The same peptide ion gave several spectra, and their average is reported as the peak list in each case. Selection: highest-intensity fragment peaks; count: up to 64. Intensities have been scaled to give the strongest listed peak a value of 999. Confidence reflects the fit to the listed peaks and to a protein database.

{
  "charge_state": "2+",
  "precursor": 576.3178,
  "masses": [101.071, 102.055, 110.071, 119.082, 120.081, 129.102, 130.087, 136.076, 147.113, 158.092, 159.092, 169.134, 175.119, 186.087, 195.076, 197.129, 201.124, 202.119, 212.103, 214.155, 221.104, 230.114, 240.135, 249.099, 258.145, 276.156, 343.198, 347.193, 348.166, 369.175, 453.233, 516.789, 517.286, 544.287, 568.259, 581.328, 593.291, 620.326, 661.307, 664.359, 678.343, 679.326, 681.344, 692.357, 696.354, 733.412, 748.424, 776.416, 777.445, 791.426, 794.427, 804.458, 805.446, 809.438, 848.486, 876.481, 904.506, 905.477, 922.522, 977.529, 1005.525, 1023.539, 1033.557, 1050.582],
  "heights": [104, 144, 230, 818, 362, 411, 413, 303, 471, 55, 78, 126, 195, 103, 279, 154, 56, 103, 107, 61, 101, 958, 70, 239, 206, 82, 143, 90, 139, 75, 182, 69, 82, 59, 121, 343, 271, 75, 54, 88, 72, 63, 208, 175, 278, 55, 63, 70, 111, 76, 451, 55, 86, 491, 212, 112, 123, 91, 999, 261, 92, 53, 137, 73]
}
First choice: TQLIDVIAEK + a sodium ion in place of a proton (+21.982 Da) (site open) (confidence 0.99)
Labelled peaks: 101.07 immonium Q, 102.06 immonium E, 129.10 y1-H2O, 130.09 y1-NH3, 147.11 y1, 202.12 a2, 212.10 b2-H2O, 230.11 b2, 258.15 y2-H2O, 276.16 y2, 343.20 b3, 347.19 y3, 516.79 y9-H2O²⁺, 517.29 y9-NH3²⁺, 593.29 b5, 664.36 a6, 678.34 y6-H2O, 679.33 y6-NH3, 692.36 b6, 696.35 y6, 777.45 a7, 791.43 y7-H2O, 805.45 b7, 809.44 y7, 848.49 a8, 876.48 b8, 904.51 y8-H2O, 922.52 y8, 977.53 a9, 1005.53 b9, 1033.56 y9-NH3, 1050.58 y9

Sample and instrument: In terms of species, the sample is from Escherichia coli. MS/MS fragmentation: HCD.